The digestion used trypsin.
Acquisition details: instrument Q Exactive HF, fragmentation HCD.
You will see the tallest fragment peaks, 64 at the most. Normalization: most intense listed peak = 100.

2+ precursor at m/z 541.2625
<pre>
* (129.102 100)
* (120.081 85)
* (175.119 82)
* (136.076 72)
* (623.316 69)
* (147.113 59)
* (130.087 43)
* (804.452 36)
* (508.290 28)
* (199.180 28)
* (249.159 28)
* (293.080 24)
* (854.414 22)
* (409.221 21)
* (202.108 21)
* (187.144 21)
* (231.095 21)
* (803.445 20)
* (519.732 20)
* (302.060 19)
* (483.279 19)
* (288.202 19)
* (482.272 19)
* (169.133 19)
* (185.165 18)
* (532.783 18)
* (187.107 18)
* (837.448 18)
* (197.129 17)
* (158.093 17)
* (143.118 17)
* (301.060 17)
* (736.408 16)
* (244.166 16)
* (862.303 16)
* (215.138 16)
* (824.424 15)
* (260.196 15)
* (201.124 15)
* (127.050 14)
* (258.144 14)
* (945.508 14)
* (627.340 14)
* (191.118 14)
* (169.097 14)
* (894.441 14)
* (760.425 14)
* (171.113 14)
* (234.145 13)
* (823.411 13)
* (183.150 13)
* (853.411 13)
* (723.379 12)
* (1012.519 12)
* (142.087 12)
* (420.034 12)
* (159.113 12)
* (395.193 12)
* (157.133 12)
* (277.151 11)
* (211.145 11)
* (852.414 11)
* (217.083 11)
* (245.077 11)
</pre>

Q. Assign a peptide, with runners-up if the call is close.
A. EDTLDVYAR 99%

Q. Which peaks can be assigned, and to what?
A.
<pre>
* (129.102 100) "?"
* (120.081 85) "?"
* (175.119 82) "y1"
* (136.076 72) "imm Y"
* (623.316 69) "y5"
* (147.113 59) "?"
* (130.087 43) "?"
* (804.452 36) "?"
* (508.290 28) "y4"
* (199.180 28) "?"
* (249.159 28) "?"
* (293.080 24) "?"
* (854.414 22) "?"
* (409.221 21) "y3"
* (202.108 21) "?"
* (187.144 21) "?"
* (231.095 21) "?"
* (803.445 20) "?"
* (519.732 20) "?"
* (302.060 19) "?"
* (483.279 19) "?"
* (288.202 19) "?"
* (482.272 19) "?"
* (169.133 19) "?"
* (185.165 18) "?"
* (532.783 18) "?"
* (187.107 18) "?"
* (837.448 18) "y7"
* (197.129 17) "?"
* (158.093 17) "y1-NH3"
* (143.118 17) "?"
* (301.060 17) "?"
* (736.408 16) "?"
* (244.166 16) "?"
* (862.303 16) "?"
* (215.138 16) "?"
* (824.424 15) "?"
* (260.196 15) "?"
* (201.124 15) "?"
* (127.050 14) "?"
* (258.144 14) "?"
* (945.508 14) "?"
* (627.340 14) "?"
* (191.118 14) "?"
* (169.097 14) "?"
* (894.441 14) "?"
* (760.425 14) "?"
* (171.113 14) "?"
* (234.145 13) "?"
* (823.411 13) "?"
* (183.150 13) "?"
* (853.411 13) "?"
* (723.379 12) "?"
* (1012.519 12) "?"
* (142.087 12) "?"
* (420.034 12) "?"
* (159.113 12) "?"
* (395.193 12) "?"
* (157.133 12) "?"
* (277.151 11) "?"
* (211.145 11) "?"
* (852.414 11) "?"
* (217.083 11) "a2"
* (245.077 11) "b2"
</pre>